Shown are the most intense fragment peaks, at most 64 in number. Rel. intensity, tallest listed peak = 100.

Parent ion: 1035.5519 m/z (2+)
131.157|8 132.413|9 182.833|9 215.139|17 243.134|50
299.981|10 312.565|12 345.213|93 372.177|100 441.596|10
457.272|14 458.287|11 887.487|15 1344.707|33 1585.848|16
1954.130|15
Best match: LEEILQTQDISVNEIPTK
Probability: 0.90
Monoisotopic mass: 2069.0892 Da
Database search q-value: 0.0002
Source protein: Nesprin-1-like isoform X1 (LOC113497210, A0A7E5VVT2)
Protein's organism: Trichoplusia ni
Labelled peaks: a2 at 215.139, b2 at 243.134, y3 at 345.213, b3 at 372.177, y8 at 887.487, y12 at 1344.707, y14 at 1585.848

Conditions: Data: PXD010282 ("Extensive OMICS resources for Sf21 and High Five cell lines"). Species in the dataset: Spodoptera frugiperda and Trichoplusia ni. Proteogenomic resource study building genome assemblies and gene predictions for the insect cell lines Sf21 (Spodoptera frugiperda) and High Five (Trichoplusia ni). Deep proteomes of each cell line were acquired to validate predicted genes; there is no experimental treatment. Sample details: strain: High Five; material: cells; extract: tryptic peptides, high pH reversed-phase prefractionated; method: MaxQuant Andromeda peak list, HCD FTMS. The peptides result from digestion with trypsin. Multiply charged fragments may be listed at their singly charged m/z, since the data were charge-deconvoluted.